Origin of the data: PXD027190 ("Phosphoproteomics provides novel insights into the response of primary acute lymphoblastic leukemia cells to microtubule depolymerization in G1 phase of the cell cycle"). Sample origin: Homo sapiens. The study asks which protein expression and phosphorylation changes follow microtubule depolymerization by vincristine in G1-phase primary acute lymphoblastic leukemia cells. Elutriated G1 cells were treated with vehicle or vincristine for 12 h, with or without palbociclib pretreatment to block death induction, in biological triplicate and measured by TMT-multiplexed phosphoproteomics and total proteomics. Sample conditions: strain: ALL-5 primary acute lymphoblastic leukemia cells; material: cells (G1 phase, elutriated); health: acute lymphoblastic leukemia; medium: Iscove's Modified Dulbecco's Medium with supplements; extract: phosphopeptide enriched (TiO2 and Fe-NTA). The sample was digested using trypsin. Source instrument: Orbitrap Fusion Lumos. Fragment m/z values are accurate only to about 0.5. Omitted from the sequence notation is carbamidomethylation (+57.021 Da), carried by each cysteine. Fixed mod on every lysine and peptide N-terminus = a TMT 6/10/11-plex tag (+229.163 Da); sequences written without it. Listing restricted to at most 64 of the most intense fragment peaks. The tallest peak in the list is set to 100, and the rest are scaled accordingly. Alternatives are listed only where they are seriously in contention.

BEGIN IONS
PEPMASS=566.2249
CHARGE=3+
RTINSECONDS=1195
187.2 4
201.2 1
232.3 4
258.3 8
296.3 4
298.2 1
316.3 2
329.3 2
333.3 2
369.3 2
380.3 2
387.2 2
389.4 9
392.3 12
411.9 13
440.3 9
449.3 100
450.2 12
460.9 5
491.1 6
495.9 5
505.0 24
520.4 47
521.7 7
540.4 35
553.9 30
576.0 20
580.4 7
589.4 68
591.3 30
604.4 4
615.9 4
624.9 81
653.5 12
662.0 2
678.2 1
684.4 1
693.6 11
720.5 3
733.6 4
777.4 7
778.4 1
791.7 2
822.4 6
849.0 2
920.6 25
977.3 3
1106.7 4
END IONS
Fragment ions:
mz,ion
232.3,y2 +GR
392.3,y3 +C
449.3,y4 +G
520.4,y5 +A
591.3,y6 +A
296.3,y6++
720.5,y7 +E
777.4,y8 +G
389.4,y8++
977.3,b7
1106.7,b8 +E
553.9,b8++
589.4,b9++ +A
624.9,b10++ +A
653.5,b11++ +G
822.4,b6-H3PO4
411.9,b6-H3PO4++
440.3,b7-H3PO4++
505.0,b8-H3PO4++
540.4,b9-H3PO4++
576.0,b10-H3PO4++
615.9,b10-H2O++
604.4,b11-H3PO4++
450.2,y4 isotope
778.4,y8 isotope
Matches:
  GS(ph)GS(ph)LEGEAAGCGR (confidence 99%)
Elemental formula: C57[13C]4H104N19[15N]O30P2S
Matched intensity: 84%
Cleavages seen: 7 of 13
Protein: Rho GTPase-activating protein 30 (ARHGAP30, Q7Z6I6)
Protein positions: 629-642
Measured neutral mass: 1695.653 Da
Order not fixed by the main ion series: G1-E6, G13-R14